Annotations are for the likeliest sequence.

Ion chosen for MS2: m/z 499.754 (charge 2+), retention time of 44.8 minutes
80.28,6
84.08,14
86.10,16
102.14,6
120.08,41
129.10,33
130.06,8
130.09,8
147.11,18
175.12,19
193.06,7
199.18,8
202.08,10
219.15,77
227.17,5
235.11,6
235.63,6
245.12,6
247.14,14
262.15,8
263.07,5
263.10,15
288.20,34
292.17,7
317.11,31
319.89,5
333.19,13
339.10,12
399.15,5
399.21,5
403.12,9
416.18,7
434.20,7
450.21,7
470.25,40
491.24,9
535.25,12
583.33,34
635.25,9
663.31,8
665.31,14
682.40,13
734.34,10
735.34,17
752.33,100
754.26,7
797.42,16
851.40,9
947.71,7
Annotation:
  86.10 imm L/I
  175.12 y1
  202.08 b2
  235.63 y4^2+
  245.12 y2-NH3
  262.15 y2
  292.17 y5^2+
  317.11 b3
  333.19 y3
  399.15 b4-NH3
  399.21 y7^2+
  416.18 b4
  470.25 y4
  491.24 prec-NH3^2+
  583.33 y5
  682.40 y6
  797.42 y7
Top candidate: SNDVLHASR
Confidence: 99%
Modifications: none
Calculated monoisotopic mass: 997.4941 Da
Backbone bonds with an ion: 7 of 8
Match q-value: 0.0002

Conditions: Sample details: organism: Saccharomyces cerevisiae. Peptides were produced with trypsin as the protease. MS/MS fragmentation: HCD.